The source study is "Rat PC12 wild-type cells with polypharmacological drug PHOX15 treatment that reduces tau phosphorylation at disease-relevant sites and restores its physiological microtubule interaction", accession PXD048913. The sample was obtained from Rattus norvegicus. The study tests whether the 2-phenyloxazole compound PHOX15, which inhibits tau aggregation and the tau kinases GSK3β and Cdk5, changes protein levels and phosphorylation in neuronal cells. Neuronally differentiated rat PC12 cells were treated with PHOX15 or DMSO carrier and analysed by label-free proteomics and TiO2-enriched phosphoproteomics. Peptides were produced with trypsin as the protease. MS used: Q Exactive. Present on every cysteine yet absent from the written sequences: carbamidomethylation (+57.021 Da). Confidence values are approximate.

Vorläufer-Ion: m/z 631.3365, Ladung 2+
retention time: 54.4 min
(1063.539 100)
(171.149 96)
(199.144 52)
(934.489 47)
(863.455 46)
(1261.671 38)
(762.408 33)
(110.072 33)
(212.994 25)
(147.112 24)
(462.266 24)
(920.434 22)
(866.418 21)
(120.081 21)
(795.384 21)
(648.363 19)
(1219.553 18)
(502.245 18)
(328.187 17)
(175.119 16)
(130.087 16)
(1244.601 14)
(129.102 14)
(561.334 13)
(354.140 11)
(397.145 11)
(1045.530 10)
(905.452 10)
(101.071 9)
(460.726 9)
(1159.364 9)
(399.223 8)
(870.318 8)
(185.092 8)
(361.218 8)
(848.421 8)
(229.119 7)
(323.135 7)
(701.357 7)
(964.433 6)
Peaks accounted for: y(1) +R 175.119, y(3) +SV 361.218, y(4) +T 462.266, y(5) +V 561.334, y(6) +S 648.363, y(7) +N 762.408, y(8) +T 863.455, y(9) +A 934.489, y(10) +E 1063.539, b(2) +VV 199.144, b(3) +E 328.187, b(4) +A 399.223, y(10)-H2O 1045.530, a(2) 171.149, prec 1261.671, int. VE 229.119
Putative peptide: VVEATNSVTSVR
Confidence: 0.90
PTMs: none
Molecular formula: C52H92N16O20
Share of listed intensity explained: 60%
Bonds covered: 9 of 11
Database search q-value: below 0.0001
Protein: Transcriptional regulator ATRX (Atrx, A0A8I6GFB1)
Residues: 2314-2325
Protein's organism: Rattus norvegicus
Measured neutral mass: 1260.658 Da
Order taken from the database: S10-V11